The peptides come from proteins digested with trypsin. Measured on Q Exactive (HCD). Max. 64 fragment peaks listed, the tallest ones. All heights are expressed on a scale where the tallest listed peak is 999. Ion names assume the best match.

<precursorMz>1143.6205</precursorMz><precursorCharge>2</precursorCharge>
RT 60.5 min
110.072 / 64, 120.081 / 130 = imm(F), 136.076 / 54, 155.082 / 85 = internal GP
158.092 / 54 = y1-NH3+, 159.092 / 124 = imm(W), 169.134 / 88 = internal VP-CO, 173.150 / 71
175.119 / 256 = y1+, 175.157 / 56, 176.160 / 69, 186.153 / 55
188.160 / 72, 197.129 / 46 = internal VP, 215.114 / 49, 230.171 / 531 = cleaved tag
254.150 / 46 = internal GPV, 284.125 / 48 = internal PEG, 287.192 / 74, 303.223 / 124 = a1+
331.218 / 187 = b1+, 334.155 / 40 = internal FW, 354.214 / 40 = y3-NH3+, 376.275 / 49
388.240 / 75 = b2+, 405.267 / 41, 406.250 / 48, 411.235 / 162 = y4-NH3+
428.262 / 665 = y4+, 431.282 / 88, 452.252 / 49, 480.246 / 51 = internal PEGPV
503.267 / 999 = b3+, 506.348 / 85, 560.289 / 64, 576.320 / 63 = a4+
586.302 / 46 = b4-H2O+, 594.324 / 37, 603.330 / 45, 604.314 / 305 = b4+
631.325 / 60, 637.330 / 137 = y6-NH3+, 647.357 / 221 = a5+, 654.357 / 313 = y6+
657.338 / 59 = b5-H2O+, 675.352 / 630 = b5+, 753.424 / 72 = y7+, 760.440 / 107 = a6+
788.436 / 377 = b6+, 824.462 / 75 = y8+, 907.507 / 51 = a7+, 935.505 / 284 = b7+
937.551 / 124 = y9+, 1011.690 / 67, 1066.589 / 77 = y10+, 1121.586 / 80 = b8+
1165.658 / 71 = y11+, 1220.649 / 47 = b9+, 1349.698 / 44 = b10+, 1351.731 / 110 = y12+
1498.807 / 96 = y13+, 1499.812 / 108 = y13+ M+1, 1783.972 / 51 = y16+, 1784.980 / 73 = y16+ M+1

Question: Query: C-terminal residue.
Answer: That is arginine (R).

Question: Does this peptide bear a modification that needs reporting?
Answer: Yes. Modification(s): a TMT 6/10/11-plex tag on the N-terminus.

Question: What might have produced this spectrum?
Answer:
1. [+229.1629]-TGDTAIFWVELAVPEGPVR: 99%

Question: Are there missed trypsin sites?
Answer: No missed cleavages.

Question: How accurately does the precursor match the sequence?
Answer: Taking 1143.6202 as the calculated m/z, the error equals +0.3 ppm.

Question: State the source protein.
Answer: Obscurin (Obscn, A2AAJ9), residues 432 to 450.